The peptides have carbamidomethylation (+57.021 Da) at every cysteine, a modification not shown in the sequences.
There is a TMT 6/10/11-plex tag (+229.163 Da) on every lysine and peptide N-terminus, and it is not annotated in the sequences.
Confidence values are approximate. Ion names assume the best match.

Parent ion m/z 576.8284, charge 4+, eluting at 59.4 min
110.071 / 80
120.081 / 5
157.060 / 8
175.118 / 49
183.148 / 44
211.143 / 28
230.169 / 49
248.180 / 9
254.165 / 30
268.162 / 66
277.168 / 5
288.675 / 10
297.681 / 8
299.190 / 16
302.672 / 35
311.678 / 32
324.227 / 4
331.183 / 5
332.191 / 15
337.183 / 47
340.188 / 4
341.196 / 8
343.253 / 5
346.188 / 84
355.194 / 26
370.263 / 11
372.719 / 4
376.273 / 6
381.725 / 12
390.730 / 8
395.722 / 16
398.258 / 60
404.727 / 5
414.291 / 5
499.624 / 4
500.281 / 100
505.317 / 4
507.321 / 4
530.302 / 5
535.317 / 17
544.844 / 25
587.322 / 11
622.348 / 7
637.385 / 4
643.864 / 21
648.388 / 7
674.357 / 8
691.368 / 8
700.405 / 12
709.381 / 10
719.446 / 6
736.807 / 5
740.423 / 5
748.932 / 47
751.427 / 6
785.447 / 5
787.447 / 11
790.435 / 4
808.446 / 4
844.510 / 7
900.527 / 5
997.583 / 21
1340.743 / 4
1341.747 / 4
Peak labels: 175.118 (y1 +R), 500.281 (y4 +PID), 530.302 (y7++ +SKD), 587.322 (y8++ +N), 643.864 (y9++ +L), 700.405 (y10++ +L), 748.932 (y11++ +P), 499.624 (y11+++), 299.190 (b1 +S(-h2o)), 398.258 (b2 +V), 535.317 (b3 +H), 268.162 (b3++), 622.348 (b4 +S), 311.678 (b4++), 709.381 (b5 +S), 355.194 (b5++), 808.446 (b6 +V), 404.727 (b6++), 740.423 (y11-NH3++), 302.672 (b4-H2O++), 691.368 (b5-H2O), 346.188 (b5-H2O++), 790.435 (b6-H2O), 395.722 (b6-H2O++), 370.263 (a2), 507.321 (a3), 183.148 (internal-PL-CO), 211.143 (internal-PL), 324.227 (internal-PLL), 110.071 (imm. H), 230.169 (tag ion)
Top candidate: S(-h2o)VHSSVPLLNSKDPIDR
Estimated confidence: 90%
Chemical formula: C96[13C]8H172N26[15N]2O30; Calculated monoisotopic mass: 2303.3003 Da; Precursor mass error: -6.9 ppm; Share of listed intensity explained: 73%; Cleavages seen: 12 of 16; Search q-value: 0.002; Order taken from the database: S11-D13, P14-D16

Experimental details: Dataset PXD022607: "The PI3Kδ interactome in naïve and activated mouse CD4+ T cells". The material is from Mus musculus. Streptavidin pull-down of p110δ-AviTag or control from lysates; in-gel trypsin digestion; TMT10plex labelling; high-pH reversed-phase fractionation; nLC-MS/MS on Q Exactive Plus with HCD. Recorded for this sample: material: CD4+ T cell blasts; extract: streptavidin affinity purification; mixed: p110δ-AviTag vs control pull-down, unstimulated vs TCR-stimulated. Protease for the digest: trypsin. Instrument: Q Exactive Plus, HCD.